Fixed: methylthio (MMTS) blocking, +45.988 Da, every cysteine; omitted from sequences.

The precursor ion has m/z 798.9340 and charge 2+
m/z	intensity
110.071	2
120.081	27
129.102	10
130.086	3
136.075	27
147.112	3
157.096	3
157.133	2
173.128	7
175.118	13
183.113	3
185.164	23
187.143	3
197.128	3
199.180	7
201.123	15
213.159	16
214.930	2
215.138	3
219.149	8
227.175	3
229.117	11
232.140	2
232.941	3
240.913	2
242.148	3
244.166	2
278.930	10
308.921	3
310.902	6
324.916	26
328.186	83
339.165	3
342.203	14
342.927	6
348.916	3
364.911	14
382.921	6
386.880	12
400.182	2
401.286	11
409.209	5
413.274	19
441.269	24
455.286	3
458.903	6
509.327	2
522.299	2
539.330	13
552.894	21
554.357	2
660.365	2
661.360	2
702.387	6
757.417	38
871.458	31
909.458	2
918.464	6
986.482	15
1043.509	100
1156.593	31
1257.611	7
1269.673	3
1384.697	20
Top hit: LVDLIGDNPGSDLLR (confidence 99%)
PTMs: none
Elemental formula: C69H117N19O24
Monoisotopic mass: 1595.8519 Da
Mass error: +1.0 ppm
Backbone bonds with an ion: 10 of 14
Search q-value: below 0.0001
Source protein: Vacuolar protein-sorting-associated protein 36 (VPS36, Q06696)
Species: Saccharomyces cerevisiae
Peak labels: 1043.509: y(10), 328.186: b(3), 757.417: y(7), 1156.593: y(11), 871.458: y(8), 441.269: b(4), 185.164: a(2), 1384.697: y(13), 413.274: a(4), 213.159: b(2), 986.482: y(9), 201.123: int. DL-CO, 342.203: int. DLI, 175.118: y(1), 229.117: int. DL, 401.286: y(3), 199.180: int. LI-CO, 227.175: int. LI, 1269.673: y(12), 660.365: y(6), 400.182: int. IGDN, 554.357: b(5)

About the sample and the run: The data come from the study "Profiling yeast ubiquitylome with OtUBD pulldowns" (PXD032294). The material is from Saccharomyces cerevisiae. Conditions of this sample: material: whole cell lysate, affinity pulldown eluate; medium: YPD; time: mid-exponential phase. Digest: trypsin. These spectra were measured on Q Exactive.